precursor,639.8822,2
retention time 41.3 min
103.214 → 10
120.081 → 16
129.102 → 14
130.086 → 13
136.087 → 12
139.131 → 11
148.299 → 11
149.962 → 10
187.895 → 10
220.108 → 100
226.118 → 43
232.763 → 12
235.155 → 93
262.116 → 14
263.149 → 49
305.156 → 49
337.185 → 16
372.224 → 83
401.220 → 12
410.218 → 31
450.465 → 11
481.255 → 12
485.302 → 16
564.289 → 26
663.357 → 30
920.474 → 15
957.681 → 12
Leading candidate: (+26.02)-VHFATVILPQK
Chance of being right: 90%
Calculated mass: 1277.7496 Da
Matched intensity: 58%
Identified fragments: 120.081 Imm-F, 129.102 y1-H2O+, 130.086 y1-NH3+, 226.118 int(PQ), 235.155 a2+, 263.149 b2+, 372.224 y3+, 410.218 b3+, 481.255 b4+, 485.302 y4+, 564.289 b5-H2O+, 663.357 b6-H2O+

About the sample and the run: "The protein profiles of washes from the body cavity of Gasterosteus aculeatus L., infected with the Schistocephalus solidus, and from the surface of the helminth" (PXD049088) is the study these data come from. Species in the dataset: Gasterosteus aculeatus and Schistocephalus solidus. Body cavity and worm surface washes in PBS with protease inhibitors, lyophilised, concentrated on YM-10 filters, reduced/alkylated (TCEP, chloroacetamide), trypsin digested; C18 nanoLC 90 min gradient, Q Exactive HF-X positive mode DDA. The sample: setting: wild-caught, freshwater lake. Peptides were produced with trypsin as the protease. Acquired on Q Exactive HF-X.